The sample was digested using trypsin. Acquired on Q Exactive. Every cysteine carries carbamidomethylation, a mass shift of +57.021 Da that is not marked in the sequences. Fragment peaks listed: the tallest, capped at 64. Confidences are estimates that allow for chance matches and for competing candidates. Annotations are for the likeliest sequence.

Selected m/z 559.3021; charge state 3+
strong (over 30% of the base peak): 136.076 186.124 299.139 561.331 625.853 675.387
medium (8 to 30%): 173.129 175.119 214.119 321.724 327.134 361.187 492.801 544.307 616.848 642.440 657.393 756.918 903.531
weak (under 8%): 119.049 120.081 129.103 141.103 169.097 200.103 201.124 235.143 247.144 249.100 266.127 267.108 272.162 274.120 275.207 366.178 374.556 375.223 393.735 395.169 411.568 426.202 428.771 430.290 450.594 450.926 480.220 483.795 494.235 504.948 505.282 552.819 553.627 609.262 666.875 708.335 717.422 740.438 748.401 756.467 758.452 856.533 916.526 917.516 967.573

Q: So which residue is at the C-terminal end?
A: Arginine, R.

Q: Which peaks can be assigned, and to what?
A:
y1 +R 175.119
y3 +VR 430.290
y5 +VI 642.440
y5 2+ 321.724
y7 +VD 856.533
y7 2+ 428.771
y8 2+ +Q 492.801
y9 2+ +H 561.331
y10 2+ +E 625.853
y11 2+ +V 675.387
y11 3+ 450.594
y12 2+ +Y 756.918
y12 3+ 504.948
b2 +YY 327.134
b3 +V 426.202
y6-NH3 740.438
y8-NH3 967.573
y8-H2O 2+ 483.795
y9-NH3 2+ 552.819
y10-H2O 2+ 616.848
y11-NH3 2+ 666.875
y12-NH3 2+ 748.401
a2 299.139
prec-NH3 3+ 553.627
int EH-H2O 249.100
int HQ 266.127
int EH 267.108
int VEH 366.178
int EHQ 395.169
int HQVD 480.220
int VEHQ 494.235
immonium Y 136.076
y11 3+ 13C 450.926
y12 3+ 13C 505.282

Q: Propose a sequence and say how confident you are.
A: YYVEHQVDVIVRR [0.99]
Another precursor seems to contribute: NVFVIGPDKK, charge 2, m/z 558.82; its peaks: b2 214.119, y2 275.207, b3 361.187, y5 544.307, y6 657.393, y7 756.467, y8 903.531